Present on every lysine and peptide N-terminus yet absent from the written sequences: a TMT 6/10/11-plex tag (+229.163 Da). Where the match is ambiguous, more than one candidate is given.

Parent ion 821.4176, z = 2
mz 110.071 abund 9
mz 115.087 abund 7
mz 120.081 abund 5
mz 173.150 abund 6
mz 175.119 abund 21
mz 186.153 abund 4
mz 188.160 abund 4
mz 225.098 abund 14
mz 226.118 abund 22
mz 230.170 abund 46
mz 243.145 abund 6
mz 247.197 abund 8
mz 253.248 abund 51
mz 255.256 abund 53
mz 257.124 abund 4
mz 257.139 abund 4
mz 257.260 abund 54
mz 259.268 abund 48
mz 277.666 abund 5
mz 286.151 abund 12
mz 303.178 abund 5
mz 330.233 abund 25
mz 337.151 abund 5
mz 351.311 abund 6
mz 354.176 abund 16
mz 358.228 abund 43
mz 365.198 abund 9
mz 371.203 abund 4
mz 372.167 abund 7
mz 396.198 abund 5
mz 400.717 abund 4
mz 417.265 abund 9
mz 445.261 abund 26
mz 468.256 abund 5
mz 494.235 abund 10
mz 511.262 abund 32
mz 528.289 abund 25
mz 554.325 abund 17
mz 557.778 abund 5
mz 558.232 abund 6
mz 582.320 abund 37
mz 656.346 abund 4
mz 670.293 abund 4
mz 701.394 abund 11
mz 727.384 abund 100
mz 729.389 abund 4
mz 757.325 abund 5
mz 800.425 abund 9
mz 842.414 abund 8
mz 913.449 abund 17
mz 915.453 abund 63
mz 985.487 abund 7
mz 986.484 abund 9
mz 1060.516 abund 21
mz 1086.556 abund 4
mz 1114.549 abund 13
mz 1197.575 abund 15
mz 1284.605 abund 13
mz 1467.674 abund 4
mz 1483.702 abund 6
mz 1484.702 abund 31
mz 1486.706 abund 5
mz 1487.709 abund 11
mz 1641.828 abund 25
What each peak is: immonium H = 110.071, immonium F = 120.081, y1 = 175.119, internal SH = 225.098, internal QP = 226.118, whole tag = 230.170, internal QQ = 257.124, y2-NH3 = 286.151, y2 = 303.178, a1 = 330.233, internal QPQ = 354.176, b1 = 358.228, internal SHF = 372.167, a2 = 417.265, b2 = 445.261, y4-NH3 = 511.262, y4 = 528.289, a3 = 554.325, b8²⁺ = 557.778, b3 = 582.320, y5 = 656.346, a4 = 701.394, y6 = 727.384, b4 = 729.389, b5 = 800.425, y7 = 842.414, y8 = 913.449, b6 = 915.453, b7 = 986.484, y9 = 1060.516, a8 = 1086.556, b8 = 1114.549, y10 = 1197.575, y11 = 1284.605, prec = 1641.828
Best candidate: QSHFADAQPQQR
Assignment confidence: 99%
Modified residues: only the fixed ones | Molecular formula: C67[13C]4H109N22[15N]O22 | Calculated monoisotopic mass: 1640.8222 Da | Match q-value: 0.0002 | Stretches of unproven order: P9-Q10

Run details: Species sampled: Lathyrus oleraceus subsp. oleraceus. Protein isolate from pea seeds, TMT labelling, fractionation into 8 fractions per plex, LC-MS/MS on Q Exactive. enzyme=trypsin. Instrument = Q Exactive.